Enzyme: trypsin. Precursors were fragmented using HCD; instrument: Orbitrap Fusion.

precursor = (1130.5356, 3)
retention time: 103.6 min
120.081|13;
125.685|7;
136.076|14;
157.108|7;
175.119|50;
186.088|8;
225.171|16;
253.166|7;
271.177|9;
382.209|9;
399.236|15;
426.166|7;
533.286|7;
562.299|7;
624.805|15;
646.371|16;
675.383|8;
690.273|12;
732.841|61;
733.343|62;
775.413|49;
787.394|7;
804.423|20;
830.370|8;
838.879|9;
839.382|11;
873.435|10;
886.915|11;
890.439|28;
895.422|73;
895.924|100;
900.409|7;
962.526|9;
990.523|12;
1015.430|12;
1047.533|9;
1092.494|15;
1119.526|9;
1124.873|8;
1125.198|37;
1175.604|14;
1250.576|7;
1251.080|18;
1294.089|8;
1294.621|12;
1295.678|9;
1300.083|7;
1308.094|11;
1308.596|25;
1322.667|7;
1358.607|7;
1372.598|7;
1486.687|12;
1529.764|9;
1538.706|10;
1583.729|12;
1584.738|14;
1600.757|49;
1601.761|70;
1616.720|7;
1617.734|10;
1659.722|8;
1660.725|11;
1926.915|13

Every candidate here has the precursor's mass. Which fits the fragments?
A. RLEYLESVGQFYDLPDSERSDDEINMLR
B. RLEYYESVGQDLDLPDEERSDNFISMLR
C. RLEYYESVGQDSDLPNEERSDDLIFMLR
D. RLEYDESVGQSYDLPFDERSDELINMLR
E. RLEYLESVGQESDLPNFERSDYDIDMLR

(A)
Number of matched b and y ions: 21 for A, 3 for B, 3 for C, 6 for D and 8 for E.

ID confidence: 99%
Peak identities:
- 120.081: Imm-F
- 136.076: Imm-Y
- 157.108: y1-H2O
- 175.119: y1
- 186.088: internal GQ
- 253.166: b2-NH3
- 271.177: y2-NH3
- 382.209: b3-NH3
- 399.236: b3
- 426.166: internal FYD
- 533.286: y4
- 562.299: b4
- 624.805: y10(2+)
- 646.371: y5
- 675.383: b5
- 732.841: y12(2+)
- 733.343: y12(2+) 13C
- 775.413: y6
- 787.394: b6-NH3
- 804.423: b6
- 830.370: y14-NH3(2+)
- 838.879: y14(2+)
- 839.382: y14(2+) 13C
- 873.435: b7-H2O
- 886.915: y15-NH3(2+)
- 890.439: y7
- 895.422: y15(2+)
- 895.924: y15(2+) 13C
- 962.526: a8
- 990.523: b8
- 1047.533: b9
- 1092.494: y9
- 1124.873: p-NH3(3+)
- 1175.604: b10
- 1250.576: b21(2+)
- 1251.080: b21(2+) 13C
- 1308.094: b22(2+)
- 1308.596: b22(2+) 13C
- 1322.667: b11
- 1583.729: b13-NH3
- 1584.738: b13-NH3 13C
- 1600.757: b13
- 1601.761: b13 13C
- 1659.722: y14-NH3
- 1660.725: y14-NH3 13C